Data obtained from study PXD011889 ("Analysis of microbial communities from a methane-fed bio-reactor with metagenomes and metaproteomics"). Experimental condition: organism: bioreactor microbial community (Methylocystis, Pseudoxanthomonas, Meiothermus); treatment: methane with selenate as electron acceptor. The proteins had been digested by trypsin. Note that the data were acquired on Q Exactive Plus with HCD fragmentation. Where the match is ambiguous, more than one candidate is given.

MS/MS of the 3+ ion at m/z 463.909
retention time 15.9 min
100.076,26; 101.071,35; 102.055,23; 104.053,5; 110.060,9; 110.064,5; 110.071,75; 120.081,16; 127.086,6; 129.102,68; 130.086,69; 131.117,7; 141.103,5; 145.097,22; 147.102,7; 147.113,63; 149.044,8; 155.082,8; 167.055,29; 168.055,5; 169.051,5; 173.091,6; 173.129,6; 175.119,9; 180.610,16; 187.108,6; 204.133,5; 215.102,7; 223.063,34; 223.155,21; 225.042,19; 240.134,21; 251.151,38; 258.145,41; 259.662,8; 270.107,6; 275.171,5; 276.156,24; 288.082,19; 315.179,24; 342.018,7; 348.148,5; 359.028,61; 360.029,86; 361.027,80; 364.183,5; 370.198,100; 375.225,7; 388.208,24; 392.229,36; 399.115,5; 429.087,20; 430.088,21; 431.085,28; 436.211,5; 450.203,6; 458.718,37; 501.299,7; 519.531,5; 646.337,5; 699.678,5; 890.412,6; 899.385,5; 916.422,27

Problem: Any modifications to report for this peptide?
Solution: No modification to report.

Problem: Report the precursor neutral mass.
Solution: 1388.705 Da, i.e. (m/z − 1.00728) × 3.

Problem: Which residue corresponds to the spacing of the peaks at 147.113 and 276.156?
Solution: The spacing comes out at 129.043. That corresponds to glutamate (E), residue mass 129.043.

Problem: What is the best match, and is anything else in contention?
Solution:
1) HIHLQDGDVVEK, probability 99%

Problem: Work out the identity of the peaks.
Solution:
101.071 immonium Q
102.055 immonium E
110.071 immonium H
129.102 y1-H2O
130.086 y1-NH3
147.113 y1
187.108 internal DV-CO
215.102 internal DV
223.155 a2
251.151 b2
258.145 y2-H2O
276.156 y2
288.082 internal DGD
315.179 b5^2+
364.183 b6-NH3^2+
370.198 b3-H2O
375.225 y3
388.208 b3
436.211 y8-H2O^2+
450.203 b8-NH3^2+
458.718 b8^2+
501.299 b4
646.337 y6
899.385 b8-NH3
916.422 b8

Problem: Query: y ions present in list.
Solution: y1, y2, y3 and y6.

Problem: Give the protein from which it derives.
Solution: DNA-directed RNA polymerase subunit beta' (rpoC, A0A9W6LR85, Methylocystis echinoides), residues 1189 to 1200 (not unique: other genes encoding it, 1).

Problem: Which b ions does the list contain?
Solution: b2, b3, b4, b5 and b8.